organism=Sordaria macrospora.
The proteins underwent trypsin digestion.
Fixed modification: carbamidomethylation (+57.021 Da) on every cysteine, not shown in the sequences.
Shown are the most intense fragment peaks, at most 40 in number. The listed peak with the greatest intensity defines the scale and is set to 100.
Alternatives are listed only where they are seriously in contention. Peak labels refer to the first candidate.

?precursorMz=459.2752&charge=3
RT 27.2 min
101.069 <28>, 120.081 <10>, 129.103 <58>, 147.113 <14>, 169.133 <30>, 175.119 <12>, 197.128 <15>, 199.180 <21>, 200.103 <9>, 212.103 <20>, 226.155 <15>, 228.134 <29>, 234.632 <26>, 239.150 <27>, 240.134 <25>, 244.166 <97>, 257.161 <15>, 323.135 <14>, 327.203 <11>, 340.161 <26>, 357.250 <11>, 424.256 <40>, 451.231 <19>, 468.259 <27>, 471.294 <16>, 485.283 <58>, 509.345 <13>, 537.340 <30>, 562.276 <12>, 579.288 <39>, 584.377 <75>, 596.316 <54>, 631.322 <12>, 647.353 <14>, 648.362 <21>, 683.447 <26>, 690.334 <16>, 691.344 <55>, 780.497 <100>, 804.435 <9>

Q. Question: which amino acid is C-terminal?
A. K, lysine.

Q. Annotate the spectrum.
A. y1 147.113; y2 244.166; y3 357.250; y4 471.294; y5 584.377; y6 683.447; y7 780.497; b2 257.161; b4 468.259; b4(2+) 234.632; b5 596.316; y1-H2O 129.103; y2-H2O 226.155; b2-H2O 239.150; b2-NH3 240.134; b4-NH3 451.231; b5-NH3 579.288; int PV-CO 169.133; int PV 197.128; int PN 212.103; int LN 228.134; int VLN 327.203; int QPN 340.161; int PVLN 424.256; int PVLNI 537.340

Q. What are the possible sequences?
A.
#1 KQPNQPVLNIPK | secure